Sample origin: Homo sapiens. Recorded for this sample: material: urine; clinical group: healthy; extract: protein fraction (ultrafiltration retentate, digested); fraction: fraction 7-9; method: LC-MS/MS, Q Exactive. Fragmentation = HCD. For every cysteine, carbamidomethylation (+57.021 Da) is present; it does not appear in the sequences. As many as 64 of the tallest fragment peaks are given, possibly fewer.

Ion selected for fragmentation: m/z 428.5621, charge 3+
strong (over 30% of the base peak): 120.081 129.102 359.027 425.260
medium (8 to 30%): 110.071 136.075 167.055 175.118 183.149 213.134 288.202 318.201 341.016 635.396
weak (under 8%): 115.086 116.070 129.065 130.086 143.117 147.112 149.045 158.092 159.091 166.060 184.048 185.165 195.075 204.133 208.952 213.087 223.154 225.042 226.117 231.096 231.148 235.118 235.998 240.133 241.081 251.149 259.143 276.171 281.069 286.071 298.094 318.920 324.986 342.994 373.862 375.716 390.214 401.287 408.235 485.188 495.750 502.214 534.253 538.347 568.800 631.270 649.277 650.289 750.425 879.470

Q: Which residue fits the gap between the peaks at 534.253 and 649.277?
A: Difference 115.024, in line with aspartate (D) (residue mass 115.027).

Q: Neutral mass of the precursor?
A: 1282.664 Da, the result of (m/z minus 1.00728) times 3.

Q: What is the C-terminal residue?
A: Arginine, i.e. R.

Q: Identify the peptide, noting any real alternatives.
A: FKEEDPIHLR, probability 99%

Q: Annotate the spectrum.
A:
120.081,imm. F
425.260,y3
110.071,imm. H
635.396,y5
175.118,y1
318.201,y5^2
288.202,y2
213.134,y3^2
538.347,y4
495.750,y8-18^2
649.277,b5
375.716,y6^2
251.149,internal-IH
213.087,internal-DP
502.214,internal-KEED
276.171,b2
879.470,y7
534.253,b4
408.235,y3-17
568.800,y9^2
750.425,y6
158.092,y1-17
631.270,b5-18
259.143,b2-17
223.154,internal-IH-28

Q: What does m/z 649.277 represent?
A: Identity of m/z 649.277: b5 - the first 5 residues (FKEED), charge 1+.

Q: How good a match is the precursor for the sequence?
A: m/z calculated: 428.5629. Resulting error: -2.0 ppm.